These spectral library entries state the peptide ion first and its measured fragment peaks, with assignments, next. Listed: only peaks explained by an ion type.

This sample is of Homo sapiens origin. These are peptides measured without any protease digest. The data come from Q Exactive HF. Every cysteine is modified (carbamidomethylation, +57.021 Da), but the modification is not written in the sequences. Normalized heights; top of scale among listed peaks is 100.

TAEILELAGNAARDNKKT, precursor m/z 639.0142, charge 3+
145.097	75	a2
173.092	100	b2
248.161	20	y2
302.135	96	b3
356.219	10	internal EIL
415.219	22	b4
573.305	13	y11 2+
629.848	32	y12 2+
685.862	11	y13-NH3 2+
750.910	36	y14 2+
1012.530	11	b10
1074.565	25	y10
1145.607	17	y11
1387.733	70	y13
1388.736	82	y13 iso1
1483.794	16	y14-NH3
1613.898	63	y15
1725.918	31	y16-NH3
1742.942	69	y16
Confidence: secure

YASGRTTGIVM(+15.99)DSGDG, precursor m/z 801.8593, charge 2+
136.076	15	immonium Y
173.056	6	y2-H2O
191.066	9	y2
203.067	3	internal DS
207.113	15	a2
235.108	9	b2
247.111	6	internal VM(+15.99)
248.088	5	y3
260.088	6	internal DSG
263.070	14	internal M(+15.99)D
335.119	6	y4
350.103	8	internal M(+15.99)DS
362.138	6	internal VM(+15.99)D
375.115	10	internal DSGD
432.136	3	y5-H2O
449.170	5	internal VM(+15.99)DS
450.148	7	y5
503.769	4	b10 2+
535.263	5	b5
579.171	3	y6-H2O
597.182	14	y6
632.254	3	y7-CH4SO
634.803	4	b12 2+
636.313	6	b6
678.316	3	b13 2+
696.249	11	y7
737.359	11	b7
794.380	5	b8
879.468	29	a9
907.464	84	b9
978.538	24	a10
1006.532	100	b10
1153.569	35	b11
1204.593	4	b12-CH4SO
1268.595	17	b12
1368.601	5	y14
Confidence: secure

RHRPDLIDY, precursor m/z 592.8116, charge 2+
86.097	4	immonium L/I
110.072	1	immonium H
136.076	5	immonium Y
182.082	4	y1
645.320	3	b5-NH3
662.349	16	b5
758.407	2	b6-NH3
775.433	2	b6
888.515	4	b7
986.519	4	b8-NH3
1003.544	27	b8
1184.619	100	parent
Confidence: secure